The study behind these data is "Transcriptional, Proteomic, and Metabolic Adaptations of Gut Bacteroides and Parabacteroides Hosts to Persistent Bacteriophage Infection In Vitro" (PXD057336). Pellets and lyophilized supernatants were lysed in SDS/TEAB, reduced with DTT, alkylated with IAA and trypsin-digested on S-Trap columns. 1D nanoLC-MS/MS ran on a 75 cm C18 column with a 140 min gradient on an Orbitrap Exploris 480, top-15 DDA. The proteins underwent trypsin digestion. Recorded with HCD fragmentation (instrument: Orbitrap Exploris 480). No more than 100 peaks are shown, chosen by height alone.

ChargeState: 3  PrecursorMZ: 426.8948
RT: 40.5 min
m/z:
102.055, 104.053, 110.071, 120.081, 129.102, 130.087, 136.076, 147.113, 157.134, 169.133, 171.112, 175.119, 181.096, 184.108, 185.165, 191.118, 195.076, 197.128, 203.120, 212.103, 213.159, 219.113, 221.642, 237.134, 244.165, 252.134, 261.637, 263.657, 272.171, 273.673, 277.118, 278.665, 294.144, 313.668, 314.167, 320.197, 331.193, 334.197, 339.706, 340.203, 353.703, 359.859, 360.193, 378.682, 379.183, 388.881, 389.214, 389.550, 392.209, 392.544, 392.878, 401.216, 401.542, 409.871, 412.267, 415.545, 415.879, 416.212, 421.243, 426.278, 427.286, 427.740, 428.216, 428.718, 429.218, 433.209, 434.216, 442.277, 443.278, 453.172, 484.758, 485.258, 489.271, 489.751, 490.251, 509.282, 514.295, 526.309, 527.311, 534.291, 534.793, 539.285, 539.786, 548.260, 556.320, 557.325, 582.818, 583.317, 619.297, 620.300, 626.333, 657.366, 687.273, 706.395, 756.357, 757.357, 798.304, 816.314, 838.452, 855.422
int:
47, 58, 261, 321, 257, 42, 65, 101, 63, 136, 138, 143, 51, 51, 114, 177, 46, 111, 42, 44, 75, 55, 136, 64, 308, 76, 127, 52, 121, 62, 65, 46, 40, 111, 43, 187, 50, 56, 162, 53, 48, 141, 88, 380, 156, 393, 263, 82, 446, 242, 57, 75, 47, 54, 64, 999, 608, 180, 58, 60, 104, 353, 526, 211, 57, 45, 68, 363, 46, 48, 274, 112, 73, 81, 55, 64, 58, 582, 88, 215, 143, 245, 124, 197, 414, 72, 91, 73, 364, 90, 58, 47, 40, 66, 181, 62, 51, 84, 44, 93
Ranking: {"NPVIVHANC(+57.02)VR": "99%"}
Mods: carbamidomethylation on C9 | Monoisotopic mass: 1277.6663 Da | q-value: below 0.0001 | Order not shown by the fragments: C9-V10
Matched peaks: 110.071 is H immonium | 175.119 is y1 | 184.108 is a2 | 195.076 is b2-NH3 | 212.103 is b2 | 294.144 is b3-NH3 | 378.682 is y6²⁺ | 379.183 is y6²⁺ isotope | 388.881 is y10³⁺ | 389.214 is y10³⁺ isotope | 389.550 is y10³⁺ 2nd isotope | 434.216 is y3 | 484.758 is y8²⁺ | 485.258 is y8²⁺ isotope | 534.291 is y9²⁺ | 534.793 is y9²⁺ isotope | 548.260 is y4 | 582.818 is y10²⁺ | 583.317 is y10²⁺ isotope | 619.297 is y5 | 620.300 is y5 isotope | 756.357 is y6 | 757.357 is y6 isotope | 855.422 is y7
Probably mixed in: ARALNPTNPVAR (3+), giving 412.267 is b4 | 442.277 is y4 | 526.309 is b5 | 556.320 is y5 | 657.366 is y6 | 838.452 is b8